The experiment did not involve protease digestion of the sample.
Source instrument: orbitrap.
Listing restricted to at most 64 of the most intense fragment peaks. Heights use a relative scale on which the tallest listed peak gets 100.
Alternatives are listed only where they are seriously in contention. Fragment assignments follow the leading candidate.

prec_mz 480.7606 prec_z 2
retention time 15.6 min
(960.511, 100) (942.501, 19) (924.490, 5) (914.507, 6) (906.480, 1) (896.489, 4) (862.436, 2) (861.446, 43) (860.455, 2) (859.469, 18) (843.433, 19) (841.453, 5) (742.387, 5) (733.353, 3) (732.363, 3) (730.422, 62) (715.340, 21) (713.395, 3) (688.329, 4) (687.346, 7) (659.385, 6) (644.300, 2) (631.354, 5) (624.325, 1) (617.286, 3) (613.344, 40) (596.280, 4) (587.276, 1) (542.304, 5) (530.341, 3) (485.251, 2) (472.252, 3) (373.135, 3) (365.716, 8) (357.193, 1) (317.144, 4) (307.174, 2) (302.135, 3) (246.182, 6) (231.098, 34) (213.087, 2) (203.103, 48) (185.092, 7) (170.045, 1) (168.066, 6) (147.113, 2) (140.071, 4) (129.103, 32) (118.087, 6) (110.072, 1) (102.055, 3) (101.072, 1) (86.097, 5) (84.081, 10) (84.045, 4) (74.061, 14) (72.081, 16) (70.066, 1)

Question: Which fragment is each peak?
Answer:
- immonium V, 72.081
- a1, 74.061
- immonium E-H2O, 84.045
- immonium K-NH3, 84.081
- immonium E, 102.055
- y1, 118.087
- a2, 203.103
- b2-H2O, 213.087
- b2, 231.098
- y2, 246.182
- b3, 302.135
- y7^2+, 365.716
- y5, 530.341
- b5, 587.276
- b6, 644.300
- y6, 659.385
- a7, 687.346
- y7-NH3, 713.395
- b7, 715.340
- y7, 730.422
- y8-H2O, 841.453
- b8, 843.433
- y8, 859.469
- p, 960.511

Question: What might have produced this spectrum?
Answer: TEAERGAKV
Probability: 99%
Other candidates: none close

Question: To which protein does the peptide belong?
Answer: CDP-diacylglycerol--glycerol-3-phosphate 3-phosphatidyltransferase, mitochondrial (PGS1, Q32NB8), residues 374 to 382.

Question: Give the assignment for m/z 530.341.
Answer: The peak at m/z 530.341 comes from y5, that is, the last 5 residues (RGAKV), charge 1+.

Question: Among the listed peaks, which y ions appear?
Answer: y1, y2, y5, y6, y7 and y8.

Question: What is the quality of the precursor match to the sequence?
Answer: Since the calculated m/z is 480.7591, the error works out to +3.2 ppm.